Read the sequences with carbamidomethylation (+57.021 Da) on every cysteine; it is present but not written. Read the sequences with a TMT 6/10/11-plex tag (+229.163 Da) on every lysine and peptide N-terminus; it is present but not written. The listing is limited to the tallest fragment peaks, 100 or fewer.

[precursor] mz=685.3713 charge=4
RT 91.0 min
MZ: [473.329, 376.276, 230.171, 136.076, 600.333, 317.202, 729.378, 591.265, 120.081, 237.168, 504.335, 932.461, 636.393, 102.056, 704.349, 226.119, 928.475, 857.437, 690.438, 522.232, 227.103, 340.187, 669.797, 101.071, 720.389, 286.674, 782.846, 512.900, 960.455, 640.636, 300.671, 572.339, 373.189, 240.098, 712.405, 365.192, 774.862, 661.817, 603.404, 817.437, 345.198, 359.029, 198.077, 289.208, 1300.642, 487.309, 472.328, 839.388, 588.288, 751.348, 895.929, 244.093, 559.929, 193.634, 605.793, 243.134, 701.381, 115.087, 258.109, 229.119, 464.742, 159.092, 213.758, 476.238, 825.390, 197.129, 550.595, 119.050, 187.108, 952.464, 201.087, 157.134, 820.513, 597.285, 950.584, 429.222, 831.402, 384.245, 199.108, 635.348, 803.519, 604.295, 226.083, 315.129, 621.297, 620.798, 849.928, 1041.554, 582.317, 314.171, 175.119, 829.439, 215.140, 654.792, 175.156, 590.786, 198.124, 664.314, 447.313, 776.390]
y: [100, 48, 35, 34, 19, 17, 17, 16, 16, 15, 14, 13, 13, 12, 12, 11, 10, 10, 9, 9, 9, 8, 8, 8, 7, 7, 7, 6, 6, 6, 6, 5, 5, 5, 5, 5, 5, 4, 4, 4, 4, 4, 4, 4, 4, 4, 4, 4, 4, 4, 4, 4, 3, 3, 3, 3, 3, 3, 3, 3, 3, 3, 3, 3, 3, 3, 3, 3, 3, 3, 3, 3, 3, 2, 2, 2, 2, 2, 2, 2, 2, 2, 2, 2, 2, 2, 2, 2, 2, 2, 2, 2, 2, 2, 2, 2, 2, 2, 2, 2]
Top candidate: DMDLIDVNEAFAPQFLSVQK - secure, 99%
Modified residues: only the fixed ones
Elemental formula: C118[13C]8H198N26[15N]2O37S
Precursor mass error: +5.8 ppm
Share of listed intensity explained: 32%
Bond coverage: 12 of 19
Taxon: Mus musculus
Stretches of unproven order: V7-Q14
Peaks accounted for:
376.276  y1
230.171  whole tag
317.202  a1
591.265  b3
120.081  imm. F
504.335  y2
932.461  b6
102.056  imm. E
704.349  b4
690.438  y4
101.071  imm. Q
373.189  internal PQF
603.404  y3
817.437  b5
345.198  b1
487.309  y2-NH3
476.238  b2
950.584  y6
803.519  y5
315.129  internal NEA

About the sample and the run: The biological source of the sample is Mus musculus. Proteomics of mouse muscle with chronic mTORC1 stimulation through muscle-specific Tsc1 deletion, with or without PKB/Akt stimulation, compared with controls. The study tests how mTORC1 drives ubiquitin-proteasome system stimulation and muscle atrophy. Proteins were cut into peptides with trypsin. The experiment used Q Exactive HF as its mass spectrometer.